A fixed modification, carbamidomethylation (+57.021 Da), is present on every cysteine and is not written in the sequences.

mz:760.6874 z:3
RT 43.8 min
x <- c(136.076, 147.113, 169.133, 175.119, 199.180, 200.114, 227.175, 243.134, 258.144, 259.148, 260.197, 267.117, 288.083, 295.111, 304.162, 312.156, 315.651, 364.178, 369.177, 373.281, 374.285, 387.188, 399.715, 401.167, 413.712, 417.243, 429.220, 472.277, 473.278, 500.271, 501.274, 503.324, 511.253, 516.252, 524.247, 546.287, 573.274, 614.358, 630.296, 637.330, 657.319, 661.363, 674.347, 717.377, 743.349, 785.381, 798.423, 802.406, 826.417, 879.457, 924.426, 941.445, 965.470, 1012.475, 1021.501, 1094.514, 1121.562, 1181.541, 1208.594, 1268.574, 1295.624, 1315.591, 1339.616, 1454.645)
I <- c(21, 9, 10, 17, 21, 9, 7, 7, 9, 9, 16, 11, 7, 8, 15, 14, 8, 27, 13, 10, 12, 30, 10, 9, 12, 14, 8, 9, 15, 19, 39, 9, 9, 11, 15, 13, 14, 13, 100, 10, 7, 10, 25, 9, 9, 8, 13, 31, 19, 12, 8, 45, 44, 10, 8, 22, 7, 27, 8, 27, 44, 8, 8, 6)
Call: (+43.01)-RQTSGGPVDASSEYQQELER [almost certain, 99%]
Elemental formula: C92H146N30O38; Theoretical neutral mass: 2279.0414 Da; Precursor mass error: -0.5 ppm; Protein: ATP synthase peripheral stalk subunit F6, mitochondrial (ATP5PF, P18859); Location: 54-73
Assignments:
136.076: imm(Y)
175.119: y1
200.114: b1
243.134: int EL
304.162: y2
312.156: int PVD
315.651: b6++
364.178: b7++
369.177: int GPVD
413.712: b8++
417.243: y3
429.220: b3
516.252: b4
546.287: y4
573.274: b5
630.296: b6
657.319: y5-NH3
674.347: y5
785.381: y6-NH3
798.423: a8
802.406: y6
826.417: b8
924.426: b9-NH3
941.445: b9
965.470: y7
1012.475: b10
1094.514: y8
1181.541: y9
1268.574: y10
1315.591: b13
1339.616: y11
1454.645: y12

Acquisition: The sample originates from Homo sapiens. Conditions of this sample: clinical group: histologically normal; time: adult; material: CD4+ T cells; extract: basic reversed-phase peptide fractionation; method: basic reversed-phase fractionation, LTQ Orbitrap Elite; fraction: 08. The peptides come from proteins digested with trypsin. The data were collected using HCD fragmentation.